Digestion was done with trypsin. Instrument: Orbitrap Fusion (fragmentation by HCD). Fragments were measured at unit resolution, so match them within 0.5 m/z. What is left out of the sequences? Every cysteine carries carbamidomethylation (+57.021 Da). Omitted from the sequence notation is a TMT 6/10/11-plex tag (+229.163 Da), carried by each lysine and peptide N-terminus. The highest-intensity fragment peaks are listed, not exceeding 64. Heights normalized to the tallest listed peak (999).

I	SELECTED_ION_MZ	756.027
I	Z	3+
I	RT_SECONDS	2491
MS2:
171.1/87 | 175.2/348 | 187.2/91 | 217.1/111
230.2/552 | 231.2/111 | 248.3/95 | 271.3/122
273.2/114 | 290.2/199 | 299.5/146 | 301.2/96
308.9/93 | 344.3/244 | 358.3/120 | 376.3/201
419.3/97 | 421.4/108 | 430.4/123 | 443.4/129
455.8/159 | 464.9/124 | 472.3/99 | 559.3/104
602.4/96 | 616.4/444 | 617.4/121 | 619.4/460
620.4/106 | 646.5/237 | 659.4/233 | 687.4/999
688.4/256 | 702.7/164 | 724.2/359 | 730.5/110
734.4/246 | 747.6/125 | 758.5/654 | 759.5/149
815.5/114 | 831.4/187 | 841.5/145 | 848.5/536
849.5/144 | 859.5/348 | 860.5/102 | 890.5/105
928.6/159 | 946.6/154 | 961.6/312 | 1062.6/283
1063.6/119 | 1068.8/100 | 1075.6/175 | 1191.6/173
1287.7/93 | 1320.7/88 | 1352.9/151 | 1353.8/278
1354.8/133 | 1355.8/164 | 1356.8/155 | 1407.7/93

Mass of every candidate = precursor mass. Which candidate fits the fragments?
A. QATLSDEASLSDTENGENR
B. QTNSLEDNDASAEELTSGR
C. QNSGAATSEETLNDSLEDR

Answer: C, QNSGAATSEETLNDSLEDR.

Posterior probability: 0.99
Interpreted peaks: 175.2 [y1] | 290.2 [y2] | 419.3 [y3] | 619.4 [y5] | 734.4 [y6] | 848.5 [y7] | 961.6 [y8] | 1062.6 [y9] | 1191.6 [y10] | 1320.7 [y11] | 1407.7 [y12] | 358.3 [b1] | 472.3 [b2] | 559.3 [b3] | 616.4 [b4] | 687.4 [b5] | 758.5 [b6] | 859.5 [b7] | 946.6 [b8] | 1075.6 [b9] | 273.2 [y2-NH3] | 841.5 [b7-H2O] | 928.6 [b8-H2O] | 815.5 [b14-H2O++] | 659.4 [a5] | 730.5 [a6] | 617.4 [b4 isotope] | 620.4 [y5 isotope] | 688.4 [b5 isotope] | 759.5 [b6 isotope] | 849.5 [y7 isotope] | 860.5 [b7 isotope] | 1063.6 [y9 isotope]